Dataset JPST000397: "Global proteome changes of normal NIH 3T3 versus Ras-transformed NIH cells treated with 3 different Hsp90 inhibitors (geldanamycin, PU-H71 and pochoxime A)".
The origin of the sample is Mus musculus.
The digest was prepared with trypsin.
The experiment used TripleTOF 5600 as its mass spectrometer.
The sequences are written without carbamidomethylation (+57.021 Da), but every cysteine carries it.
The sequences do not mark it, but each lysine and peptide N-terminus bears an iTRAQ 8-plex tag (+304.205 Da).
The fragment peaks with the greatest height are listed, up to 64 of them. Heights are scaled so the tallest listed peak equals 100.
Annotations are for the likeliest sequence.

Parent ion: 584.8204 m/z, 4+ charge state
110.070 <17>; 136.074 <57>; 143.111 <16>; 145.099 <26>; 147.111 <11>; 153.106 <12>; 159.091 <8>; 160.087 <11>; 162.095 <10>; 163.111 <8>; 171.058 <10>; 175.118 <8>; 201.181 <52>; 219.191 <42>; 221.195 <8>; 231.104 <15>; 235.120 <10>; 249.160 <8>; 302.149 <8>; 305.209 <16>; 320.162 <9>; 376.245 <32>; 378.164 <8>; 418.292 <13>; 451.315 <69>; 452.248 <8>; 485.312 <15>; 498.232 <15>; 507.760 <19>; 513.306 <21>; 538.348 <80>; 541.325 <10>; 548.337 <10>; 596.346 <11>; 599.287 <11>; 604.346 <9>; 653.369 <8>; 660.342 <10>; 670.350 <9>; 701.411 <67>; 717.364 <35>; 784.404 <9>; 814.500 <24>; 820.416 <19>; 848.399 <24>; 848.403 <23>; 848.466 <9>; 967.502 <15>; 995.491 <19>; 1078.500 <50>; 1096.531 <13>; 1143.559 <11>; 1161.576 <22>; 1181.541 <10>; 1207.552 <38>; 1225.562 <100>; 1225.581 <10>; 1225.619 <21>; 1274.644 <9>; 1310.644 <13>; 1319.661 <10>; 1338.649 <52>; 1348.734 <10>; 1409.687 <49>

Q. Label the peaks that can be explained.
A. 451.32 = y1 +K; 538.35 = y2 +S; 701.41 = y3 +Y; 814.50 = y4 +L; 376.25 = b1 +A; 513.31 = b2 +H; 660.34 = b3 +M[Oxidation]; 717.36 = b4 +G; 848.40 = b5 +M; 995.49 = b6 +F; 498.23 = b6^2; 1096.53 = b7 +T; 1225.56 = b8 +E; 1338.65 = b9 +L; 1409.69 = b10 +A; 596.35 = b3-CH4SO; 653.37 = b4-CH4SO; 784.40 = b5-CH4SO; 1078.50 = b7-H2O; 1207.55 = b8-H2O; 1274.64 = b9-CH4SO; 485.31 = a2; 1310.64 = a9; 378.16 = internal FTE; 110.07 = imm H; 136.07 = imm Y; 305.21 = tag ion

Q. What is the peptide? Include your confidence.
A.
- AHM[Oxidation]GMFTELAILYSK (prob. 98%)

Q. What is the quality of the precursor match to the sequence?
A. The theoretical value, m/z 584.8205, yields a relative error of -0.2 ppm.

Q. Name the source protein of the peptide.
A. Clathrin heavy chain 1 (Cltc, Q68FD5), residues 1312 to 1326 (shared; other genes: 1).

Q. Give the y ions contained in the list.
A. y1, y2, y3 and y4.

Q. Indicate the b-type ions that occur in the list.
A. b1, b2, b3, b4, b5, b6, b7, b8, b9 and b10.